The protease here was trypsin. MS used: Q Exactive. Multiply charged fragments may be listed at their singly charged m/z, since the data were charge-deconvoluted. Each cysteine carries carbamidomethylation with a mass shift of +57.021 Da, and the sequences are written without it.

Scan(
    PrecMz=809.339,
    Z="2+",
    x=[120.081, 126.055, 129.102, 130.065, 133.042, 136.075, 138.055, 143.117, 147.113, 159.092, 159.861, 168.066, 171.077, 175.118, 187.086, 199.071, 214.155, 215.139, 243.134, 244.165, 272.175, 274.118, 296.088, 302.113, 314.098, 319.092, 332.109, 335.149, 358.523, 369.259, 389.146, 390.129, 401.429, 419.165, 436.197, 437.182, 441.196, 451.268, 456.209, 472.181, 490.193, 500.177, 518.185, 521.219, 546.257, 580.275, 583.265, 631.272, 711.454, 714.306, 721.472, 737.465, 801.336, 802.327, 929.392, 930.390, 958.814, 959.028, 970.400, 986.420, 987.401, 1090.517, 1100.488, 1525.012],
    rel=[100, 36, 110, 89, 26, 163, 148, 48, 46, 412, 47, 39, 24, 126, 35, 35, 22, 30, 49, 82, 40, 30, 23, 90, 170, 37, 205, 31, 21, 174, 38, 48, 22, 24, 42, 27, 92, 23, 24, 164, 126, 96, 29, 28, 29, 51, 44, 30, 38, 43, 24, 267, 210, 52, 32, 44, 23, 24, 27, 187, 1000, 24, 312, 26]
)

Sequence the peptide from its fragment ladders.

For precursor m/z 809.339 and charge 2+: neutral mass 1616.663 Da.

Series: y; read from: C-terminus; start: water plus a proton (19.018):
y1 175.118: +156.100 = R
y2 335.149: +160.031 = C(+57.02)
y3 436.197: +101.048 = T
y4 583.265: +147.068 = F
y5 714.306: +131.041 = M
y6 801.336: +87.030 = S
y? 987.401: +186.065 = a gap that may be W, or A + D, or E + G (this step gives no order)
y? 1100.488: +113.087 = L/I
From the final y ion to the whole peptide (MH+): 517.18 = an unread stretch

b ladder, starting at 1.007 for a proton, read from the N-terminus:
b? 332.109: +331.102 = an unread stretch
b? 518.185: +186.076 = W
b? 631.272: +113.087 = L/I

That gives [331.102]WL[186.065]SMFTCR; these steps do not settle the rest. I and L are not distinguished.

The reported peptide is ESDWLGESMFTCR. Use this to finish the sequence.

The gap of 331.102 is ESD, calculated 331.102.
The gap of 186.065 is GE, calculated 186.064.
Peptide mass: 1616.660 Da (calculated).

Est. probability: 99%
Fragment assignments:
ion	m/z
y8	987.401
imm. W	159.092
y9	1100.488
y6	801.336
b3	332.109
b3-H2O	314.098
a4	490.193
y1	175.118
imm. F	120.081
b4-H2O	500.177
int DW	302.113
y4	583.265
y5	714.306
y3	436.197
int SDW	389.146
b2-H2O	199.071
y2	335.149
b5	631.272
int DW-CO	274.118
b4	518.185
imm. C(cam)	133.042